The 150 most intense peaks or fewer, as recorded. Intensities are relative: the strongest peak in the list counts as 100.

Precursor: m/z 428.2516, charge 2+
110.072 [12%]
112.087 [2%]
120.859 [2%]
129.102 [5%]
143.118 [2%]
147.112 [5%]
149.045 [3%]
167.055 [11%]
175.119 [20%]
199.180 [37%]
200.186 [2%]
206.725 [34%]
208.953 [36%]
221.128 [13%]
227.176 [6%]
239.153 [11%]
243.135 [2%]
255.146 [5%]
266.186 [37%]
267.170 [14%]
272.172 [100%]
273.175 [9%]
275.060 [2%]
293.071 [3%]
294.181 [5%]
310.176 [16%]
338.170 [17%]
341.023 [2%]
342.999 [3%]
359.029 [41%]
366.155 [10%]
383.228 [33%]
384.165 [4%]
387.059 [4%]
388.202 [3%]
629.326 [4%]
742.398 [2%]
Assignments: 175.119 -> y1 +R | 272.172 -> y2 +P | 629.326 -> y5 +IED | 227.176 -> b2 +II | 255.146 -> y2-NH3 | 199.180 -> a2 | 112.087 -> immonium R-NH3 | 273.175 -> y2 13C
Candidate peptides:
* IIIEDPR - secure
Mass error: +2.9 ppm
Backbone bonds with an ion: 3 of 6
From protein: Thiamin-binding periplasmic protein (PF1518, Q8U0R6)
Position in protein: 162-168
Neutral mass: 854.489 Da
Residues the ladder does not order: I3-D5

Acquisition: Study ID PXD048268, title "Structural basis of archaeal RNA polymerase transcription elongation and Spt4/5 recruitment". The sample is from Pyrococcus furiosus. The sample: strain: HisOnly; material: His-tag affinity eluate from cell lysate; genotype: plasmid expressing 6xHis-tag only; treatment: pulldown bait: His-tag only (control); time: 12 hours growth; medium: half-strength SME with yeast extract, peptone, pyruvate; setting: 95 °C, anaerobic. Proteins were cut into peptides with trypsin. Source instrument: Q Exactive HF.